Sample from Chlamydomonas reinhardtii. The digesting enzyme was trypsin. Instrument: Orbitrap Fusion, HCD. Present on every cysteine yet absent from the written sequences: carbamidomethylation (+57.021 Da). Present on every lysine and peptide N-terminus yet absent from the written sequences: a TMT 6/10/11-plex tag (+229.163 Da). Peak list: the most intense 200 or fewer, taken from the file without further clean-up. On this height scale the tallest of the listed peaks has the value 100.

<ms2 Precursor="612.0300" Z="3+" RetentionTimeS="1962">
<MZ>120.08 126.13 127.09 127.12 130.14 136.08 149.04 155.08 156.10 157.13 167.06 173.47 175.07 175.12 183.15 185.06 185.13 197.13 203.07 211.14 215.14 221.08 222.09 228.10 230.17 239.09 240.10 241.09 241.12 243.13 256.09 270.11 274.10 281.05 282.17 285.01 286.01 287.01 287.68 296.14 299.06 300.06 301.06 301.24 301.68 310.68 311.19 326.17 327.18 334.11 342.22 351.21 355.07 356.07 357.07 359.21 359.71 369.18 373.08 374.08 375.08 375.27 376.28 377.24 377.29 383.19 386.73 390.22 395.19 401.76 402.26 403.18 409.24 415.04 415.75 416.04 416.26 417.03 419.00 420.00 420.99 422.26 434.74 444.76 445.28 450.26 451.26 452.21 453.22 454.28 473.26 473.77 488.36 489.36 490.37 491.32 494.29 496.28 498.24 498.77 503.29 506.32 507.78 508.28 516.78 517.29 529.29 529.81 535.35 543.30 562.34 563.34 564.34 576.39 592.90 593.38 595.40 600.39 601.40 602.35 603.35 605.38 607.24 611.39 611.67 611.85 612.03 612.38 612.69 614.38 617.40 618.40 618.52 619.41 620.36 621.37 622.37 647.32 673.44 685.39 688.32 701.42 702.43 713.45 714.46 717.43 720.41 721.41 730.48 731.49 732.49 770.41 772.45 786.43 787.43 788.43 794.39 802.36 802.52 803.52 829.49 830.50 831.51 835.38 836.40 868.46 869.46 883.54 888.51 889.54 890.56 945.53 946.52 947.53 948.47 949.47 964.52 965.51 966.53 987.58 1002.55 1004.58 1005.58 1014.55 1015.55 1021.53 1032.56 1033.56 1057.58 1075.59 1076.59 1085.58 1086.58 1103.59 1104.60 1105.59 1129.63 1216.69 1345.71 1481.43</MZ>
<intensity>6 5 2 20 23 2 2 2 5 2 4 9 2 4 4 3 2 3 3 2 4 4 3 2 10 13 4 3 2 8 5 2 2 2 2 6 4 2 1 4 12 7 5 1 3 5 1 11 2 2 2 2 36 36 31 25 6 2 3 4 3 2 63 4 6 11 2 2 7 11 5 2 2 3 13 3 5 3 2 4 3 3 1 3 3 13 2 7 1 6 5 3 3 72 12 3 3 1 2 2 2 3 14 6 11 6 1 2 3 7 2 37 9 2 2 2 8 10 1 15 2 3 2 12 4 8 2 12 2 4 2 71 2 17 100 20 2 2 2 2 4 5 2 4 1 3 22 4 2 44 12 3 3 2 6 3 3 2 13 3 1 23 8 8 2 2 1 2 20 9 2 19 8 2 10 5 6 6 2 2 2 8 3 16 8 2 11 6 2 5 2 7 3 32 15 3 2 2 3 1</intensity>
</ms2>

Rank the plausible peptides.
GYIGPIDSALELK
Assignment confidence: high

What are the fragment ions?
620.36  b4
489.36  y2
618.40  y3
376.28  y1
731.49  y4
563.34  b3
1103.59  b9
130.14  reporter
830.50  b6
621.37  b4 isotope
127.12  reporter
945.53  b7
619.41  y3 isotope
1014.55  b8-H2O
602.35  b4-H2O
1104.60  b9 isotope
802.52  y5
450.26  b2
732.49  y4 isotope
490.37  y2 isotope
1032.56  b8
383.19  int GPID
326.17  int PID
600.39  y3-H2O
230.17  cleaved tag
564.34  b3 isotope
831.51  b6 isotope
946.52  b7 isotope
1004.58  y7
1015.55  b8-H2O isotope
243.13  int LE
1085.58  b9-H2O
1033.56  b8 isotope
256.09  int DSA-H2O
1075.59  a9
126.13  reporter
183.15  int PI-CO
215.14  int LE-CO
535.35  a3
803.52  y5 isotope
185.06  int DS-H2O
1005.58  y7 isotope
1086.58  b9-H2O isotope
422.26  a2
203.07  int DS
211.14  int PI
274.10  int DSA
603.35  b4-H2O isotope
612.03  precursor+++
451.26  b2 isotope
1216.69  b10
157.13  int AL-CO
185.13  int AL
136.08  imm(Y)
155.08  int GP
947.53  b7 2nd isotope
327.18  int PID isotope
622.37  b4 2nd isotope
175.07  int DS-CO
127.09  int GP-CO
601.40  y3-H2O isotope